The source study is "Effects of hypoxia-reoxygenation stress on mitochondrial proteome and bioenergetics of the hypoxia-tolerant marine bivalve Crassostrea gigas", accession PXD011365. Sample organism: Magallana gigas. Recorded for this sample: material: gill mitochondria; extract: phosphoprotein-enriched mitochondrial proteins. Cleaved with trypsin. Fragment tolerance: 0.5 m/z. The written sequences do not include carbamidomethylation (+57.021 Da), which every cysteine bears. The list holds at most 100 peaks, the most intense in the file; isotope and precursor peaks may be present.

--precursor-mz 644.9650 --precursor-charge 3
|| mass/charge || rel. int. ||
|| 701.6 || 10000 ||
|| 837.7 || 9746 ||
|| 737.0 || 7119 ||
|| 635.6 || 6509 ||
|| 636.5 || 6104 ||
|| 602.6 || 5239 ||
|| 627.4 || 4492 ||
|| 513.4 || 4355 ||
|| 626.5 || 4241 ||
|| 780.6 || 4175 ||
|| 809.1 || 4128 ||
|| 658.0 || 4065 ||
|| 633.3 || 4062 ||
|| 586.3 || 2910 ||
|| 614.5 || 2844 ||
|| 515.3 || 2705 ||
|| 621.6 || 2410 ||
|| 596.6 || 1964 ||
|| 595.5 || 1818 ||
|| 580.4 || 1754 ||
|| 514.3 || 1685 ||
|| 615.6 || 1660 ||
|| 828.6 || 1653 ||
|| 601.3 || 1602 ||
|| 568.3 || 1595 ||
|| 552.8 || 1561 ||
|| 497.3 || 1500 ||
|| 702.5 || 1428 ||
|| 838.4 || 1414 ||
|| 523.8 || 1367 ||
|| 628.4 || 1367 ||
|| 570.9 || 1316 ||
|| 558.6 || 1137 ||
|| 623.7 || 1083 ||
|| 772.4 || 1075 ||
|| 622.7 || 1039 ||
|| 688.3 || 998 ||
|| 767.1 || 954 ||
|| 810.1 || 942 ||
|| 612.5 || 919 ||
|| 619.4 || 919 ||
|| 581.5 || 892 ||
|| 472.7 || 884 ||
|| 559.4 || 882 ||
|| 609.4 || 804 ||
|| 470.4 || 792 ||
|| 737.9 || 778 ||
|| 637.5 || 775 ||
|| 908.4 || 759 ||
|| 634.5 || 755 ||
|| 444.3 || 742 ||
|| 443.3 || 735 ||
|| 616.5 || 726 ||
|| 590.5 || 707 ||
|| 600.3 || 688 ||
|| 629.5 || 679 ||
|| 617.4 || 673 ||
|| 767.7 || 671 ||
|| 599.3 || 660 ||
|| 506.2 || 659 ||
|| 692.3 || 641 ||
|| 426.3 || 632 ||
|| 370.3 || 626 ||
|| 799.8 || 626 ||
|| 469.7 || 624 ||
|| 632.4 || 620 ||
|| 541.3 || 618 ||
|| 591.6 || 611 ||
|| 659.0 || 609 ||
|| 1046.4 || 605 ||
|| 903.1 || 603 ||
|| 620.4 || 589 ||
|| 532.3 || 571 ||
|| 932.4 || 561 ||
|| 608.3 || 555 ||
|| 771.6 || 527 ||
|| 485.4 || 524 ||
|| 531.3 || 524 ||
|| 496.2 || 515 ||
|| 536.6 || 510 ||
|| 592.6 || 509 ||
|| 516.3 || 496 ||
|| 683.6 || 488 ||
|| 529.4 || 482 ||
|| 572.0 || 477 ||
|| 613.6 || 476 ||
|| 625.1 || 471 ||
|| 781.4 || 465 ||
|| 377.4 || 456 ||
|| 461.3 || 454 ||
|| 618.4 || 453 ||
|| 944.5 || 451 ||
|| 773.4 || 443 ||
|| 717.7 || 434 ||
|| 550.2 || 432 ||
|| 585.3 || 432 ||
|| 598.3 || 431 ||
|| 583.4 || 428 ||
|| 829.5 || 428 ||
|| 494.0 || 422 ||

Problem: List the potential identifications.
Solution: AGMGGSASSSDSPGSARPTPR, 0.99

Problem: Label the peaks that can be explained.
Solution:
m/z 461.3: b6
m/z 470.4: y4
m/z 513.4: y10²⁺
m/z 532.3: b7
m/z 570.9: y11²⁺
m/z 602.6: y19³⁺
m/z 609.4: y5-NH3
m/z 614.5: y12²⁺
m/z 621.6: y20³⁺
m/z 626.5: y5
m/z 658.0: y13²⁺
m/z 688.3: b9-H2O
m/z 701.6: y14²⁺
m/z 737.0: y15²⁺
m/z 780.6: y16²⁺
m/z 809.1: y17²⁺
m/z 837.7: y18²⁺
m/z 908.4: b11

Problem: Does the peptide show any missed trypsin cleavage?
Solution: No missed cleavages.